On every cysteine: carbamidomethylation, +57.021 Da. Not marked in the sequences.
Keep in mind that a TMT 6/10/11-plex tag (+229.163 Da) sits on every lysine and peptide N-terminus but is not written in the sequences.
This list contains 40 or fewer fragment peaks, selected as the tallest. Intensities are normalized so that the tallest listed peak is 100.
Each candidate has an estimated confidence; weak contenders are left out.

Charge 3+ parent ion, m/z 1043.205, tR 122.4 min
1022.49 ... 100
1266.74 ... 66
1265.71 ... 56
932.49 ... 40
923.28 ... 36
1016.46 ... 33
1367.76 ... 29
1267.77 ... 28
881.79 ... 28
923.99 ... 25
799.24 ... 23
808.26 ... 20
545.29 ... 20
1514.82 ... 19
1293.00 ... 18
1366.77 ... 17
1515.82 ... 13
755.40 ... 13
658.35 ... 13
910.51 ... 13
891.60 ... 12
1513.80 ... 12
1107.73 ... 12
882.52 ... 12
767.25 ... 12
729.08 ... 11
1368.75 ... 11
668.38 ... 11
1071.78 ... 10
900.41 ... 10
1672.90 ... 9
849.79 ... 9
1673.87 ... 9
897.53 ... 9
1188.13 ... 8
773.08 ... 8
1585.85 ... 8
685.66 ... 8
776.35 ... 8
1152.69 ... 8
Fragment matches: y6+ at 668.38 | y9+ +AAS at 897.53 | y13+ at 1265.71 | y14+ +T at 1366.77 | y15+ +F at 1513.80 | y27+++ at 900.41 | y28+++ +A at 923.99 | b3+ +EAD at 545.29 | b4+ +L at 658.35 | b12++ at 729.08 | b14++ +SA at 808.26 | b15++ +F at 881.79 | b19-H2O++ at 1071.78 | y21+++ or b11++ at 685.66 | y7+ or b5+ at 755.40
Sequence: EADLPM[Oxidation]TAASHSSAFTPVTAAASPVSLPR (confidence 90%)
Modifications: oxidation on M6
Calculated mass: 3126.5859 Da
Share of listed intensity explained: 32%
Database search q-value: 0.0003
From protein: DDB1- and CUL4-associated factor 1 (DCAF1, Q9Y4B6)
Species: Homo sapiens
Measured neutral mass: 3126.593 Da
Order not shown by the fragments: P5-S12, S13-A14, P17-A20, A21-S23, P24-R29

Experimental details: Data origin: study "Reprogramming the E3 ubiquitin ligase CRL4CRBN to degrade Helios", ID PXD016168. Sample origin: Homo sapiens. Experimental condition: run type: fraction series; strain: Jurkat; material: cells; health: T-cell acute lymphoblastic leukemia cell line; time: 4 hours; tmt channels: vehicle (DMSO) x3, ALV1 1 µM, ALV2 1 µM; fraction: 3. Digestion protease: trypsin. Mass spectrometer: Orbitrap Fusion Lumos. Fragmentation method: CID. Expect fragment mass errors of up to 0.5 m/z.